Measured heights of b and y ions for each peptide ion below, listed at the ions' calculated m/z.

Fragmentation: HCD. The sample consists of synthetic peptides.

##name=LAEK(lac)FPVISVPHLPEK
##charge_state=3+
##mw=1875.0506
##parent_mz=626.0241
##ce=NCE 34
# Peak m/z | Rel. Int. | ion
147.113 | 16 | y1
185.128 | 25 | b2
187.108 | 2 | y3++
276.155 | 4 | y2
312.179 | 3 | y5++
314.171 | 4 | b3
360.706 | 26 | y6++
373.208 | 54 | y3
379.708 | 4 | b6++
429.242 | 3 | b7++
486.292 | 21 | y4
510.298 | 6 | y9++
514.287 | 20 | b4
529.300 | 2 | b9++
559.832 | 2 | y10++
608.358 | 18 | y11++
623.351 | 6 | y5
661.356 | 30 | b5
681.893 | 6 | y12++
720.404 | 100 | y6
758.408 | 9 | b6
819.472 | 8 | y7
857.477 | 14 | b7
906.504 | 51 | y8
1019.588 | 38 | y9
1118.657 | 12 | y10
1215.710 | 34 | y11
1362.778 | 5 | y12

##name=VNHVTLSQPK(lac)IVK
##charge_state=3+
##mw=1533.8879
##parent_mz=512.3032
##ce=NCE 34
# Peak m/z | Rel. Int. | ion
147.113 | 11 | y1
176.092 | 1 | b3++
214.119 | 1 | b2
246.181 | 7 | y2
276.150 | 2 | b5++
328.721 | 17 | y5++
332.692 | 1 | b6++
351.178 | 29 | b3
359.265 | 10 | y3
376.208 | 2 | b7++
436.266 | 1 | y7++
440.238 | 1 | b8++
450.246 | 17 | b4
551.294 | 26 | b5
559.381 | 10 | y4
656.434 | 100 | y5
664.378 | 11 | b6
751.410 | 5 | b7
784.493 | 2 | y6
871.525 | 7 | y7
879.468 | 2 | b8
976.521 | 1 | b9
984.609 | 1 | y8
1085.656 | 1 | y9

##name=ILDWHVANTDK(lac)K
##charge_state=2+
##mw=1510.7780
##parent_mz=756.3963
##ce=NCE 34
# Peak m/z | Rel. Int. | ion
147.113 | 18 | y1
227.175 | 16 | b2
342.202 | 42 | b3
347.229 | 100 | y2
462.256 | 11 | y3
492.759 | 30 | y8++
528.282 | 5 | b4
563.304 | 13 | y4
585.799 | 16 | y9++
643.312 | 11 | y10++
665.341 | 36 | b5
677.346 | 22 | y5
683.344 | 2 | b11++
699.854 | 11 | y11++
748.384 | 87 | y6
764.409 | 29 | b6
835.446 | 9 | b7
847.452 | 73 | y7
949.489 | 7 | b8
984.511 | 58 | y8
1050.537 | 2 | b9
1165.564 | 20 | b10
1170.590 | 12 | y9
1285.617 | 21 | y10
1365.680 | 4 | b11
1398.701 | 3 | y11

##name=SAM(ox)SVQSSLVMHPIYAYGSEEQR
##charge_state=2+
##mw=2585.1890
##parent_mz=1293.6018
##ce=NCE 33
# Peak m/z | Rel. Int. | ion
175.119 | 19 | y1
303.178 | 12 | y2
306.112 | 6 | b3
393.144 | 6 | b4
432.220 | 7 | y3
492.212 | 6 | b5
705.316 | 9 | y6
725.341 | 4 | y12++
868.380 | 8 | y7
939.417 | 14 | y8
1102.480 | 16 | y9
1141.050 | 4 | y20++
1215.564 | 4 | y10
1312.617 | 100 | y11
1449.676 | 31 | y12
1580.716 | 22 | y13
1879.901 | 4 | y16
1966.933 | 7 | y17

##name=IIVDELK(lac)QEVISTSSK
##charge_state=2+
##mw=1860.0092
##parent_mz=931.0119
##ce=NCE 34
# Peak m/z | Rel. Int. | ion
147.113 | 9 | y1
227.175 | 100 | b2
234.145 | 15 | y2
321.177 | 29 | y3
326.244 | 10 | b3
422.225 | 24 | y4
441.271 | 8 | b4
509.257 | 90 | y5
570.313 | 16 | b5
622.341 | 56 | y6
683.397 | 8 | b6
721.409 | 31 | y7
850.452 | 44 | y8
883.513 | 6 | b7
978.510 | 47 | y9
1011.572 | 3 | b8
1178.626 | 60 | y10
1291.710 | 28 | y11
1420.753 | 14 | y12
1535.780 | 31 | y13
1634.848 | 23 | y14

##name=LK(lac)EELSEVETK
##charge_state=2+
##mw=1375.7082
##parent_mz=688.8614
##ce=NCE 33
# Peak m/z | Rel. Int. | ion
147.113 | 23 | y1
248.160 | 25 | y2
314.207 | 51 | b2
377.203 | 13 | y3
443.250 | 19 | b3
476.271 | 18 | y4
572.293 | 6 | b4
605.314 | 9 | y5
632.319 | 11 | y10++
692.346 | 32 | y6
805.430 | 22 | y7
934.473 | 36 | y8
1063.515 | 100 | y9
1263.631 | 8 | y10

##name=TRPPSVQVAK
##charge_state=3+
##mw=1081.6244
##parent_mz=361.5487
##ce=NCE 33
# Peak m/z | Rel. Int. | ion
147.113 | 100 | y1
218.150 | 76 | y2
258.156 | 62 | b2
317.218 | 38 | y3
355.209 | 55 | b3
445.277 | 17 | y4
539.294 | 78 | b5
544.345 | 11 | y5
631.377 | 9 | y6
638.362 | 9 | b6